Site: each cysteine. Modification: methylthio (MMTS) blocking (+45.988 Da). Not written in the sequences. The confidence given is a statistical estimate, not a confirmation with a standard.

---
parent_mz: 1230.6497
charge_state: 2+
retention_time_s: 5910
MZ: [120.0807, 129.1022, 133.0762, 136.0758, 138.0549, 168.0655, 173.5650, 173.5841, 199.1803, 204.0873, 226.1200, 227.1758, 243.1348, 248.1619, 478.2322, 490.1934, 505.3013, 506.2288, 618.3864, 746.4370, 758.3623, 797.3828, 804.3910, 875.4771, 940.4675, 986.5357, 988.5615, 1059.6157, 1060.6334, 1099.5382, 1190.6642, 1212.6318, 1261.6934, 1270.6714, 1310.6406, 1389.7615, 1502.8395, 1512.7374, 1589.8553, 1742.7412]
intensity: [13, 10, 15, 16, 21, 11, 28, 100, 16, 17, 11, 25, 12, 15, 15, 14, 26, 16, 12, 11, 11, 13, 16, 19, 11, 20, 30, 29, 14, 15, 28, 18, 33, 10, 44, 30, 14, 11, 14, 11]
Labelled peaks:
* 248.16 = y(2) +TK
* 505.30 = y(5) +SAV
* 618.39 = y(6) +I
* 746.44 = y(7) +Q
* 875.48 = y(8) +E
* 988.56 = y(9) +L
* 1059.62 = y(10) +A
* 1190.66 = y(11) +M
* 1261.69 = y(12) +A
* 1389.76 = y(13) +Q
* 1502.84 = y(14) +L
* 1589.86 = y(15) +S
* 227.18 = b(2) +LL
* 1270.67 = b(12)
* 129.10 = y(1)-18
* 940.47 = b(9)-18
* 199.18 = a(2)
* 243.13 = internal LE
ID: LLLESGEESLQAMALEQISAVTK
Reliability: almost certain
Mods: none; Monoisotopic mass: 2459.2829 Da; Error: +0.8 ppm; Share of listed intensity explained: 43%; Protein: Neuroblastoma amplified sequence (Nbas, E9Q411); Residues: 2243-2265; Organism: Mus musculus; Precursor neutral mass: 2459.285 Da; Stretches of unproven order: L3-E8, S19-V21, T22-K23

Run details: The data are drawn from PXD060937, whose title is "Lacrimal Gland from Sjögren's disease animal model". Species sampled: Mus musculus. Conditions of this sample: material: lacrimal gland; strain: NOR/LtJ (NOD-derived); health: Sjögren's disease model (dry eye); time: 38 weeks of age; extract: urea lysate, S-Trap tryptic digest. The peptides result from digestion with trypsin. Instrument: Orbitrap Fusion ETD; fragmentation: HCD.